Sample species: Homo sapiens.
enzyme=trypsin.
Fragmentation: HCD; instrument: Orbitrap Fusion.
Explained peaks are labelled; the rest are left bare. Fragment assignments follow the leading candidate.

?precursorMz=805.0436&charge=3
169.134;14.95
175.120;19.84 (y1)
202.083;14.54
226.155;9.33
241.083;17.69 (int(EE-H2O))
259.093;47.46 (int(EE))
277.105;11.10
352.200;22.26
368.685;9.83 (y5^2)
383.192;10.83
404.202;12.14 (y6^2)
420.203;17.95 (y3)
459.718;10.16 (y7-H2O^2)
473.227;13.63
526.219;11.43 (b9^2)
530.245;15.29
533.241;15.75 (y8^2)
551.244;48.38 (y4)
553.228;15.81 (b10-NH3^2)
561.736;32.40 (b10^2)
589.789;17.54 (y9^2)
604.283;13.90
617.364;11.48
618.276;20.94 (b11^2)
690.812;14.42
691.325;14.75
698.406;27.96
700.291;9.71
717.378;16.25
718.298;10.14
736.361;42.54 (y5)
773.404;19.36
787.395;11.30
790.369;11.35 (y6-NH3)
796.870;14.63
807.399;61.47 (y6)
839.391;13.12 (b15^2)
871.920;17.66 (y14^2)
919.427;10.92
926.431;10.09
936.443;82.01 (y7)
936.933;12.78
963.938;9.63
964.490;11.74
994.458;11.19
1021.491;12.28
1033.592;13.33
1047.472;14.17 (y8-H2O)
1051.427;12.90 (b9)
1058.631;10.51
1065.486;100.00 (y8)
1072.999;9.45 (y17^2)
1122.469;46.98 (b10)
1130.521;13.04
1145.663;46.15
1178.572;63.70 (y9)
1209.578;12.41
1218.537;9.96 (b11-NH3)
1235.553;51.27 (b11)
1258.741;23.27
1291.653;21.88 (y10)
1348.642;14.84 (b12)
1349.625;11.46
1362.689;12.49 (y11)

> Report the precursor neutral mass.
By the relation M = (m/z − 1.00728) × 3, M is 2412.109 Da.

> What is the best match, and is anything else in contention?
GPNC[Carbamidomethyl]IEHNEALLEEAK[Carbamidomethyl]MMNR (fairly high, 90%)

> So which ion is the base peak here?
The signal at m/z 1065.486 is annotated y8: the last 8 residues (EEAKMMNR), charge 1+.

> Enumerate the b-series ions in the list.
b9, b10, b11, b12 and b15.

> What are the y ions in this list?
y1, y3, y4, y5, y6, y7, y8, y9, y10, y11, y14 and y17.